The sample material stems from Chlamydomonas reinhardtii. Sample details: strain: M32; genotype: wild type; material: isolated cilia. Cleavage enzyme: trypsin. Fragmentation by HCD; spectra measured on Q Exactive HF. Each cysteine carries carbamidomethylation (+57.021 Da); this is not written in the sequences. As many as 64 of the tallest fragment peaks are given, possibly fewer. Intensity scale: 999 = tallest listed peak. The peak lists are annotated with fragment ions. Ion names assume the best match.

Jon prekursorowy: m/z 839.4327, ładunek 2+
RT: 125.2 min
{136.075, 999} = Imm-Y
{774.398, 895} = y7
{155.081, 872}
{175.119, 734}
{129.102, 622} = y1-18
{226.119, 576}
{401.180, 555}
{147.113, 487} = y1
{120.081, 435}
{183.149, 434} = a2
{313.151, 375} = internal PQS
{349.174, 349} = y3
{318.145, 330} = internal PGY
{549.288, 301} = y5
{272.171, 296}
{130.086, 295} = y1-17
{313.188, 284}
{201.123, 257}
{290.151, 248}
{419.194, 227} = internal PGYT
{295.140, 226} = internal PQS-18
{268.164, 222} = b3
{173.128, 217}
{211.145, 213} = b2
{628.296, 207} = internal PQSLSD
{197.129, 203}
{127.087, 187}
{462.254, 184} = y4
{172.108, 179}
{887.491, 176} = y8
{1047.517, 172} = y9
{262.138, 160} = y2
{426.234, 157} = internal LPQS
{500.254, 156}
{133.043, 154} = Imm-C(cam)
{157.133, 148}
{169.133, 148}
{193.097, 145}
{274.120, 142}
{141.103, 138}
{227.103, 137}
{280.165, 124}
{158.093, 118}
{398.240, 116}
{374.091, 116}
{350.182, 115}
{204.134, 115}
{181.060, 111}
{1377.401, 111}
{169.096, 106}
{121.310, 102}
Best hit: LPGYTVCLPQSLSDK
Chance of being right: 0.99
Formula: C74H120N18O24S; Cleavages seen: 10 of 14; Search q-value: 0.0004; Protein: RIB72 protein (CHLRE_02g091700v5, Q8LKK4); Protein positions: 11-25; Species: Chlamydomonas reinhardtii; Precursor neutral mass: 1676.851 Da; Order not fixed by the main ion series: L1-P2, Y4-V6, P9-Q10